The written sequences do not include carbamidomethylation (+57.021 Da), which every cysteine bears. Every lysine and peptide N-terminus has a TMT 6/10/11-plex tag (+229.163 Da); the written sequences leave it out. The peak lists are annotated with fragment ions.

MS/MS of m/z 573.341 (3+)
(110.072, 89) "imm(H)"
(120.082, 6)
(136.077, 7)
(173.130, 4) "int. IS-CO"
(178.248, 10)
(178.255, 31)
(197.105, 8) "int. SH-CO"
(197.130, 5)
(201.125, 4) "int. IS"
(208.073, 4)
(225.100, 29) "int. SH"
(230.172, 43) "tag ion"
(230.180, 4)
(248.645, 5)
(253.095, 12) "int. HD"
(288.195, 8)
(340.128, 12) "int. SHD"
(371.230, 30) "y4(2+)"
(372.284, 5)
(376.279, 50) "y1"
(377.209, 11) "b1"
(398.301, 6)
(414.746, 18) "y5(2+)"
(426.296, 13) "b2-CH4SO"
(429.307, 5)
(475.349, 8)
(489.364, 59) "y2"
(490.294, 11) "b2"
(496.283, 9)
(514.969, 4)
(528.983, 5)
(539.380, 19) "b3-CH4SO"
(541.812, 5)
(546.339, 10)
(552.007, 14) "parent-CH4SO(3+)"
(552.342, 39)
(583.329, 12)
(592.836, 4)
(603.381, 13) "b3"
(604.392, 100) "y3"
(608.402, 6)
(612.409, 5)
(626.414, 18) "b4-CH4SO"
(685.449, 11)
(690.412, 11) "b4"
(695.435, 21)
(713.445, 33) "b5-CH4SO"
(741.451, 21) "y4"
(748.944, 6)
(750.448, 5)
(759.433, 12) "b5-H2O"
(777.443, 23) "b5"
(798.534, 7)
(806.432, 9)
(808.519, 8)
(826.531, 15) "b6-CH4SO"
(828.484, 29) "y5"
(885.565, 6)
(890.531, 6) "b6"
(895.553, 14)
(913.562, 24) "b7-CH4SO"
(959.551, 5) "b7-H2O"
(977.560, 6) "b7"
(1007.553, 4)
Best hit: M[Oxidation]LISSISHDLK
Conf.: 99%
Modified residues: oxidation on M1
Intensity explained: 71%
Bonds covered: 10 of 10
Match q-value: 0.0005
Source protein: histidine kinase (Dhaf_2920, B8FYM0)
Protein positions: 257-267
Species: Desulfitobacterium hafniense

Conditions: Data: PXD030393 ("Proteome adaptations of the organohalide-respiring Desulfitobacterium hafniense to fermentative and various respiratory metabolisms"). Sample organism: Desulfitobacterium hafniense DCB-2. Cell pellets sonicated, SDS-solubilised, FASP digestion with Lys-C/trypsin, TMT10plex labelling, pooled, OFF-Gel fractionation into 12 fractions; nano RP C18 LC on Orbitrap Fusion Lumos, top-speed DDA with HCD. Recorded for this sample: strain: DCB-2; material: cells; extract: OFF-Gel peptide fraction; fraction: 09. The protease here was trypsin. Acquired on Orbitrap Fusion Lumos with HCD.